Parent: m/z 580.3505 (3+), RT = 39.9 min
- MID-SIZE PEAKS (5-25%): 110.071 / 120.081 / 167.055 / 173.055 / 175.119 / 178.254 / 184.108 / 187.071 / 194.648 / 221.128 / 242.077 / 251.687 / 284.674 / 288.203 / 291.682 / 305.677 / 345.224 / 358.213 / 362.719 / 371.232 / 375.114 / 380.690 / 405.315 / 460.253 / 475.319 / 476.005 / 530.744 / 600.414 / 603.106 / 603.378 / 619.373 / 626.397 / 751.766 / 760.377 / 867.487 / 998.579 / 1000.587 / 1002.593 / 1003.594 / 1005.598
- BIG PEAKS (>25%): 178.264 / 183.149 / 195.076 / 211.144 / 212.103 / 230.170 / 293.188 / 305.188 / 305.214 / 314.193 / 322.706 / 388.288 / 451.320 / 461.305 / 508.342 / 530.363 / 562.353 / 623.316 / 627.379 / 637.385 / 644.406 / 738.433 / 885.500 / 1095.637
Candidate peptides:
  NPK(tmtpro)PIFTEGK(tmtpro)	99%
PTMs: a TMTpro tag on K3 and a TMTpro tag on K10 | Molecular formula: C68[13C]14H133N15[15N]4O21 | Calculated monoisotopic mass: 1738.0275 Da | Matched intensity: 59% | Backbone bonds with an ion: 8 of 9 | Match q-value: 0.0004 | Taxon: Mus musculus | Precursor neutral mass: 1738.030 Da | Stretches of unproven order: N1-P2
Explained peaks: y1 451.32, y2 508.34, y3 637.39, y4 738.43, y5 885.50, y6 998.58, y7 1095.64, b2 212.10, b3 644.41, b3++ 322.71, b4++ 371.23, y3-H2O 619.37, y5-H2O 867.49, b2-NH3 195.08, b3-H2O 626.40, b3-NH3 627.38, b3-NH3++ 314.19, b4-NH3++ 362.72, a2 184.11, internal-PI-CO 183.15, internal-EG 187.07, internal-PI 211.14, internal-PIF 358.21, internal-PK(tmtpro) 530.36, F immonium 120.08, intact tag 305.21

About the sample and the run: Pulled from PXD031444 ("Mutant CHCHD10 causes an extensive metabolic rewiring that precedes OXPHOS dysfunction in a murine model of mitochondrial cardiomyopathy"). The sample under study is from Mus musculus. Sample details: material: heart. Proteins were subjected to digestion with trypsin. These are HCD spectra acquired on Orbitrap Fusion Lumos.